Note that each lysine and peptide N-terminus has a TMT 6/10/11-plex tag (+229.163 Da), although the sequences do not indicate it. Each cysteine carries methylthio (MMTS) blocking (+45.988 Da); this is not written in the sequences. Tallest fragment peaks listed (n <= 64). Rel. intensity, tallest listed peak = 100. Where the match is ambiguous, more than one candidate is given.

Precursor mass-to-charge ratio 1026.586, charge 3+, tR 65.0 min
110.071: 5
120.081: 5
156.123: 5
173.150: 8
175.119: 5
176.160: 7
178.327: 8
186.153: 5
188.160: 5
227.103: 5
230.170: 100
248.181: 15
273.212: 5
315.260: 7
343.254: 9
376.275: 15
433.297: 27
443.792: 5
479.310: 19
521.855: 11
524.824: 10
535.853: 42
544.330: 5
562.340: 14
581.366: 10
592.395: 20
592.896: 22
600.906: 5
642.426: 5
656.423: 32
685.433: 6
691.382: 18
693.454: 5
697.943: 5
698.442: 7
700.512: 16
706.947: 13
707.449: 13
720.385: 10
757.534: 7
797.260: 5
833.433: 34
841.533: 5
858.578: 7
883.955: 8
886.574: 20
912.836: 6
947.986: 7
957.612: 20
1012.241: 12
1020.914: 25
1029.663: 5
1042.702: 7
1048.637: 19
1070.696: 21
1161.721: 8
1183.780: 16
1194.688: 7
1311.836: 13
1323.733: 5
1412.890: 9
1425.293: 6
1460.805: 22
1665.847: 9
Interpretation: LKGEALLQTPECEIKEEGK - 99%
Elemental formula: C124[13C]16H237N27[15N]4O40S2 | Explained intensity: 79% | Backbone bonds with an ion: 16 of 18 | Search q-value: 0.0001 | Protein: Titin (Ttn, A2ASS6) | Taxon: Mus musculus | Precursor neutral mass: 3076.736 Da | Order taken from the database: P10-E11, C12-E13
Peak labels: whole tag = 230.17 | b6 2+ = 535.85 | y10 2+ = 833.43 | b8 2+ = 656.42 | y2 = 433.30 | precursor-NH3 3+ = 1020.91 | b7 2+ 13C = 592.90 | b6 = 1070.70 | b4 = 886.57 | b5 = 957.61 | b7 2+ = 592.40 | y5 = 1048.64 | b5 2+ = 479.31 | y4 = 691.38 | b7 = 1183.78 | b2 = 700.51 | y1 = 376.28 | y3 = 562.34 | b9 2+ 13C = 707.45 | b9 2+ = 706.95 | b8 = 1311.84 | y6 2+ = 581.37 | y8 2+ = 720.39 | y5 2+ = 524.82 | b9 = 1412.89 | y10 = 1665.85 | b1 = 343.25 | y11 2+ = 883.96 | y6 = 1161.72 | y12 2+ = 947.99 | b9-H2O 2+ 13C = 698.44 | a4 = 858.58 | b3 = 757.53 | a1 = 315.26 | a6 = 1042.70 | b4 2+ = 443.79 | int PE = 227.10 | b9-H2O 2+ = 697.94 | y3-H2O = 544.33

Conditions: The sample derives from Mus musculus. Sample details: strain: C57BL/6J; material: quadriceps muscle; extract: TiO2 phosphopeptide enrichment (acetyl-lysine flow-through); sex: male; mixed groups: young, aged, aged + Corylin, pooled reference. Protease used: trypsin. The mass spectrometer was Orbitrap Fusion Lumos.